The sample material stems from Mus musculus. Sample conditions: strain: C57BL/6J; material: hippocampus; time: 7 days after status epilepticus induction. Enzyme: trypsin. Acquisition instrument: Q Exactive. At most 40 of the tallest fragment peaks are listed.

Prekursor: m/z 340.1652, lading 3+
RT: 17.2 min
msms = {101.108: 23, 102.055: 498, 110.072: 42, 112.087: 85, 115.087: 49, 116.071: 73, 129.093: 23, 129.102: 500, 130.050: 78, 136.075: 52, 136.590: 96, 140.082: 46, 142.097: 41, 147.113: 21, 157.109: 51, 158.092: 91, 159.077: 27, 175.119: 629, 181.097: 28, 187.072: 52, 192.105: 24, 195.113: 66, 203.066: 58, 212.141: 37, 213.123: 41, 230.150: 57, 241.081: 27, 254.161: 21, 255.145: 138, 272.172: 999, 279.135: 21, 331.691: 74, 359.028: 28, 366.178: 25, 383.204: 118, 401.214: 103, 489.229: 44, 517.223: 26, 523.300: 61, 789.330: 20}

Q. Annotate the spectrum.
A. [(101.11, "imm(K)"), (102.06, "imm(E)"), (112.09, "imm(R-NH3)"), (136.59, "y2++"), (157.11, "y1-H2O"), (158.09, "y1-NH3"), (159.08, "internal GE-CO"), (175.12, "y1"), (187.07, "internal GE"), (192.11, "y3-H2O++"), (203.07, "internal SN(deam)"), (212.14, "b2-H2O"), (213.12, "b2-NH3"), (230.15, "b2"), (254.16, "y2-H2O"), (255.15, "y2-NH3"), (272.17, "y2"), (383.20, "y3-H2O"), (401.21, "y3"), (489.23, "b5"), (789.33, "y7")]

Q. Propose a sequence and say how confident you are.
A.
1. TKSN(deam)GEEPR [95%]

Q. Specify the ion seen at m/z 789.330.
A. m/z 789.330 is y7: the last 7 residues (SNGEEPR), charge 1+.

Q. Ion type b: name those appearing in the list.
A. b2 and b5.

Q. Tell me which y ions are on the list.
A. y1, y2, y3 and y7.

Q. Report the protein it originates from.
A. Excitatory amino acid transporter 1 (Slc1a3, P56564), residues 2 to 10.